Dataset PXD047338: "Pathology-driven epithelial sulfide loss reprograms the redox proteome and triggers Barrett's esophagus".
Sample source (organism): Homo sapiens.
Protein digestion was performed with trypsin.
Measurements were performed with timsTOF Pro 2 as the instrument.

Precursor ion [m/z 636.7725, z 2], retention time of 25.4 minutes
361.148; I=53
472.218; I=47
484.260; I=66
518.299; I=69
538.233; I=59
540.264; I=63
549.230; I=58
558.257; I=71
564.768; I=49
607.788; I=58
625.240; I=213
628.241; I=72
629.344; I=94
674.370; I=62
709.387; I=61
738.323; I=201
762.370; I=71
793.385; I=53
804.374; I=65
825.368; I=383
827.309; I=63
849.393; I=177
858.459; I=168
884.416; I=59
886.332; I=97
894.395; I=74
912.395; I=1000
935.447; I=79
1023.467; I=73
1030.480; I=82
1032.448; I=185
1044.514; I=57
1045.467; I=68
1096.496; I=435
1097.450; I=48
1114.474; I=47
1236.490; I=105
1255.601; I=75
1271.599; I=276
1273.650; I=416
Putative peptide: ASW(+15.99)SSLSM(+15.99)DEK (prob. 0.90)
Modifications: oxidation on W3 and oxidation on M8
Calculated mass: 1271.5340 Da
Mass error: -2.8 ppm
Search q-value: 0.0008
Protein match: Cytochrome c oxidase subunit 4 isoform 1, mitochondrial (COX4I1, P13073)
Protein positions: 68-78
Order not shown by the fragments: A1-S2, S7-K11
Peak identities: 625.240: y5, 738.323: y6, 825.368: y7, 912.395: y8, 1114.474: y9, 361.148: b3, 894.395: y8-H2O, 1097.450: y9-NH3, 549.230: y9-NH3^2+